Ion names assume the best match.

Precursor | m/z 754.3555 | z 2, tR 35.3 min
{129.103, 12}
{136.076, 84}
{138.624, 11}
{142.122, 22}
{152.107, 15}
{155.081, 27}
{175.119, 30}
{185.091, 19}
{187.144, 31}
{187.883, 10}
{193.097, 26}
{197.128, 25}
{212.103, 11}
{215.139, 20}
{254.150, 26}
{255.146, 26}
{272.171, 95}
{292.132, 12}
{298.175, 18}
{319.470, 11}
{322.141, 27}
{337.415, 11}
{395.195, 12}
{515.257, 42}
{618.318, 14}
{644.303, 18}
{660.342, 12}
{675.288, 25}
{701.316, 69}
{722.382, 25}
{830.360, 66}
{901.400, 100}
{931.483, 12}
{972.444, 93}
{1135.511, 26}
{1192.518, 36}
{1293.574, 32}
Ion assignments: 175.119 -> y1 +R, 272.171 -> y2 +P, 515.257 -> y5 +GGE, 644.303 -> y6 +E, 701.316 -> y7 +G, 830.360 -> y8 +E, 901.400 -> y9 +A, 972.444 -> y10 +A, 1135.511 -> y11 +Y, 1192.518 -> y12 +G, 1293.574 -> y13 +T, 215.139 -> b2 +LT, 255.146 -> y2-NH3, 197.128 -> b2-H2O, 298.175 -> b3-H2O, 660.342 -> b7-H2O, 187.144 -> a2, 322.141 -> int(TGY), 136.076 -> imm Y
Putative IDs:
1. LTTGYAAEGEGGEPR: 99%
Mods: none; Elemental formula: C63H98N18O25; Precursor mass error: +0.9 ppm; Matched intensity: 74%; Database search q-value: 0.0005; From protein: Intraflagellar transport protein 88 (PTSG_11061, F2US11); Protein positions: 82-96; Protein's organism: Salpingoeca rosetta

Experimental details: Proteins were digested with trypsin.